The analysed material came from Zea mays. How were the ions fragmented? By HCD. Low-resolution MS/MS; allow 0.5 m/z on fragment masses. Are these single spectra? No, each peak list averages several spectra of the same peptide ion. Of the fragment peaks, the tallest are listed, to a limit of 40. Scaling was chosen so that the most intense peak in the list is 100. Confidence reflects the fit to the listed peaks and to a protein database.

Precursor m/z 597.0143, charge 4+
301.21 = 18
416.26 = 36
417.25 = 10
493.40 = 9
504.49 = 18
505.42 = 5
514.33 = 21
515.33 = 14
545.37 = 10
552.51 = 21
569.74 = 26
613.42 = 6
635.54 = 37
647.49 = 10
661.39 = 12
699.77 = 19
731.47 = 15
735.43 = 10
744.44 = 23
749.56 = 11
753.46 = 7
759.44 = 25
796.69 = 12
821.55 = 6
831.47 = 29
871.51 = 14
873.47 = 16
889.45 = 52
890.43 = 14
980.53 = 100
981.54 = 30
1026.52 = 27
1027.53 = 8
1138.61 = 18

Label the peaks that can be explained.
{"744.44": "y5", "831.47": "y6 +S", "416.26": "y6 2+", "1138.61": "y9 +LHG", "569.74": "y9 2+", "635.54": "y10 2+ +M", "545.37": "b4", "759.44": "b6 +DV", "873.47": "b7 +N", "749.56": "b12 2+", "821.55": "b14 2+ +GS", "871.51": "y7-NH3", "731.47": "a6", "699.77": "y11 2+ or b17 3+"}

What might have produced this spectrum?
FPHYDVNNEMLHGSYYQDR - 99%

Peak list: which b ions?
b4, b6, b7, b12 and b14.